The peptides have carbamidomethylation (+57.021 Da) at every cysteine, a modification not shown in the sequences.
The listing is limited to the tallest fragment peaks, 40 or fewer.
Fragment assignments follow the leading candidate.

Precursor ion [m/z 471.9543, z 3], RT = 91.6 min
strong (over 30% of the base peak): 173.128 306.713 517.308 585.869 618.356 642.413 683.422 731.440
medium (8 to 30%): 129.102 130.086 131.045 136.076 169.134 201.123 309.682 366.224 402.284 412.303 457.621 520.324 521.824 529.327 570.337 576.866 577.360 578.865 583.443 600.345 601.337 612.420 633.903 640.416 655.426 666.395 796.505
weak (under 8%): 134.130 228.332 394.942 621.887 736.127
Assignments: 402.284 y_3, 517.308 y_4, 618.356 y_5, 309.682 y_5++, 731.440 y_6, 366.224 y_6++, 529.327 y_9++, 585.869 y_10++, 642.413 y_11++, 131.045 b_1, 570.337 b_5, 683.422 b_6, 796.505 b_7, 129.102 y_1-H2O, 130.086 y_1-NH3, 600.345 y_5-H2O, 601.337 y_5-NH3, 520.324 y_9-H2O++, 576.866 y_10-H2O++, 577.360 y_10-NH3++, 633.903 y_11-NH3++, 666.395 b_6-NH3, 655.426 a_6
Best match: (carb)-SLIRGLLTDRVK, 85%
PTMs: carbamylation on the N-terminus; Monoisotopic mass: 1412.8463 Da; Precursor mass error: -3.7 ppm; Share of listed intensity explained: 71%; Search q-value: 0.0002; Taxon: Trichoplusia ni; Residues the ladder does not order: R4-G5, R10-K12

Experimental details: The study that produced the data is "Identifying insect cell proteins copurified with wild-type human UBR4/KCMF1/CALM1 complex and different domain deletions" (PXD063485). Sample species: Trichoplusia ni. Experimental condition: strain: High Five cells; material: purified recombinant human UBR4/KCMF1/CALM1 complex with copurified insect proteins; extract: HisTrap affinity and size-exclusion purification. The peptides come from proteins digested with trypsin. Peptides were fragmented with HCD and the spectra were recorded on Orbitrap Exploris 480.